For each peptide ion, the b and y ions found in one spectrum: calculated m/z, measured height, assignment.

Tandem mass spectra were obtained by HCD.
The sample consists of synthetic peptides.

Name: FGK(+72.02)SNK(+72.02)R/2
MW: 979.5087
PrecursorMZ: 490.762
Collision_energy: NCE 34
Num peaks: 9
175.1190 649 y1+
205.0972 142 b2+
375.2350 118 y2+
388.7167 71 y5++
405.2133 216 b3+
489.2780 275 y3+
576.3100 999 y4+
776.4261 213 y5+
833.4476 344 y6+

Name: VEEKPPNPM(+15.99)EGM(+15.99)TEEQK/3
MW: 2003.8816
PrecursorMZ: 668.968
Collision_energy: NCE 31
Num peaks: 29
147.1128 365 y1+
229.1183 999 b2+
275.1714 136 y2+
340.6843 8 b6++
358.1609 94 b3+
397.7058 55 b7++
404.2140 63 y3+
446.2322 111 b8++
486.2558 37 b4+
519.7499 9 b9++
533.2566 65 y4+
583.3086 107 b5+
606.2496 656 y10++
634.3043 43 y5+
686.2996 8 b12++
760.3238 693 y13++
781.3397 27 y6+
794.4043 279 b7+
824.3713 158 y14++
838.3611 370 y7+
888.8926 312 y15++
891.4570 56 b8+
953.4139 133 y16++
967.4037 227 y8+
1114.4391 31 y9+
1167.5350 7 b10+
1211.4918 153 y10+
1422.5875 19 y12+
1519.6404 68 y13+

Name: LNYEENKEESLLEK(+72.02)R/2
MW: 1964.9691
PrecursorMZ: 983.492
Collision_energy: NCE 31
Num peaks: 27
175.1190 714 y1+
228.1343 999 b2+
375.2350 992 y2+
391.1976 336 b3+
504.2776 581 y3+
520.2402 301 b4+
617.3617 386 y4+
649.2828 167 b5+
730.4457 75 y5+
763.3257 50 b6+
788.3967 109 y12++
817.4778 209 y6+
869.9283 521 y13++
926.9498 344 y14++
946.5204 349 y7+
1020.4633 40 b8+
1075.5630 824 y8+
1149.5059 87 b9+
1203.6580 270 y9+
1236.5378 31 b10+
1317.7009 395 y10+
1349.6219 39 b11+
1446.7434 462 y11+
1462.7061 28 b12+
1575.7860 70 y12+
1591.7487 40 b13+
1738.8494 43 y13+

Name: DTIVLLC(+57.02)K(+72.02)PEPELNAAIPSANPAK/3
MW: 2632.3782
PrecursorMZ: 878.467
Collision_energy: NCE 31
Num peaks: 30
147.1128 39 y1+
217.0819 58 b2+
218.1499 6 y2+
315.2027 174 y3+
330.1660 313 b3+
342.6874 74 y7++
399.2294 44 y8++
429.2344 437 b4+
470.2665 11 y10++
500.2827 32 y5+
527.2880 34 y11++
542.3184 155 b5+
556.8046 4 b9++
587.3148 43 y6+
655.4025 59 b6+
684.3675 999 y7+
696.8777 102 y14++
797.4516 155 y8+
809.9254 64 y16++
868.4887 238 y9+
918.9742 21 b16++
939.5258 85 y10+
1053.5687 102 y11+
1112.6021 12 b9+
1166.6528 39 y12+
1295.6954 5 y13+
1392.7482 72 y14+
1467.7400 8 b12+
1521.7908 26 y15+
1618.8435 65 y16+

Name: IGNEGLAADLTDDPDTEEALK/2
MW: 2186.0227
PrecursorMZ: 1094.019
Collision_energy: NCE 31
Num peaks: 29
147.1128 248 y1+
171.1128 59 b2+
260.1969 142 y2+
285.1557 224 b3+
331.2340 134 y3+
414.1983 267 b4+
460.2766 136 y4+
471.2198 219 b5+
584.3038 152 b6+
589.3192 103 y5+
655.3409 145 b7+
690.3668 188 y6+
726.3781 138 b8+
802.3703 13 y15++
805.3938 18 y7+
841.4050 148 b9+
902.4465 999 y8+
954.4891 62 b10+
1017.4735 282 y9+
1055.5367 17 b11+
1132.5005 50 y10+
1170.5637 16 b12+
1233.5481 255 y11+
1285.5907 6 b13+
1346.6322 77 y12+
1461.6592 175 y13+
1532.6963 69 y14+
1603.7334 22 y15+
1716.8174 18 y16+